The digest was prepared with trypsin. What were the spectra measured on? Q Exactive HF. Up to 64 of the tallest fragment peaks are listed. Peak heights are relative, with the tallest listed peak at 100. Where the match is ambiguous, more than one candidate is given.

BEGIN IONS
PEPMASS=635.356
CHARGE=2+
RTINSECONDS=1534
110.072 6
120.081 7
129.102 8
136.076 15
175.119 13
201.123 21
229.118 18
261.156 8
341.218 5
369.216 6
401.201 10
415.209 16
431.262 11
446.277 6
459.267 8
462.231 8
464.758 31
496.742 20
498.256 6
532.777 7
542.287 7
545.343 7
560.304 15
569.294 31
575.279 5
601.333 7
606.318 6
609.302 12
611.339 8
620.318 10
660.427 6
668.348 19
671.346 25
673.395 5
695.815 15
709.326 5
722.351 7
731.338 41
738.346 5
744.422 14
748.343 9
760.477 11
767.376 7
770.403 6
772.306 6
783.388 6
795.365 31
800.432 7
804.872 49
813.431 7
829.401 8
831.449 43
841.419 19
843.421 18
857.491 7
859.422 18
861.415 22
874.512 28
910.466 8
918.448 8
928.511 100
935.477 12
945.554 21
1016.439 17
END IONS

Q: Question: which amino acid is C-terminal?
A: Lysine [K].

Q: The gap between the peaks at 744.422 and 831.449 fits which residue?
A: The residue matching the gap of 87.027 is serine (S), residue mass 87.032.

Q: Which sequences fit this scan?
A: EVLPSAIEAVNK
Assignment confidence: firm
Not ruled out: nothing close

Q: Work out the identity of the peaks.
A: y9 at 928.511 | y8 at 831.449 | int(PSAIEA) at 569.294 | y9 2+ at 464.758 | a2 at 201.123 | b2 at 229.118 | y5 at 560.304 | y7 at 744.422 | y4 at 431.262 | int(SAIE) at 401.201 | y1-H2O at 129.102 | y2 at 261.156 | y5-H2O at 542.287 | int(LPSA) at 369.216 | int(PSAIE) at 498.256 | y6 at 673.395